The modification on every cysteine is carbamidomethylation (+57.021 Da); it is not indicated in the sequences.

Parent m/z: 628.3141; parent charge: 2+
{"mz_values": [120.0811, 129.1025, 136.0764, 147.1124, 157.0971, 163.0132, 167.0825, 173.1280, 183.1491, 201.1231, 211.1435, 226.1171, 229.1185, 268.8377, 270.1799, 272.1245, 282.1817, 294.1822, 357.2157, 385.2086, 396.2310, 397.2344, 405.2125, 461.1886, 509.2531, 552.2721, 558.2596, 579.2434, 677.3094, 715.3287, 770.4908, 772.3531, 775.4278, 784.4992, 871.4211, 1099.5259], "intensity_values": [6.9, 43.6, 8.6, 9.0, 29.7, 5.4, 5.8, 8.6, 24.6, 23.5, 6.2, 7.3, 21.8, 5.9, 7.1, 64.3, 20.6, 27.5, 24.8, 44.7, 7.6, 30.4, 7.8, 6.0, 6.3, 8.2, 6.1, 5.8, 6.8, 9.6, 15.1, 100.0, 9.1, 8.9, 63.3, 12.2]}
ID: (+43.01)-IDLVGYEEFK (prob. 0.90)
Molecular formula: C58H86N12O19; Calculated monoisotopic mass: 1254.6132 Da; Precursor error: +0.3 ppm; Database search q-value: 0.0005; Protein match: Thioredoxin domain-containing protein 17 (LOC113508756, A0A7E5X5B1); Position in protein: 5-14; Species: Trichoplusia ni; Residues the ladder does not order: none
Peak labels:
immonium F: 120.0811
a1: 129.1025
immonium Y: 136.0764
y1: 147.1124
b1: 157.0971
int DL-CO: 201.1231
int DL: 229.1185
int LVG: 270.1799
b2: 272.1245
y2: 294.1822
a3: 357.2157
b3: 385.2086
y3-H2O: 405.2125
y4: 552.2721
y5: 715.3287
y6: 772.3531
y7: 871.4211
y9: 1099.5259

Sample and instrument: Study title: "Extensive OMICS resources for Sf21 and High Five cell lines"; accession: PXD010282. Organisms in this study: Spodoptera frugiperda and Trichoplusia ni. Recorded for this sample: strain: High Five; material: cells; extract: tryptic peptides, high pH reversed-phase prefractionated; method: MaxQuant Andromeda peak list, HCD FTMS. Protease for the digest: trypsin. Charge deconvolution was applied to those fragments whose charge was readable.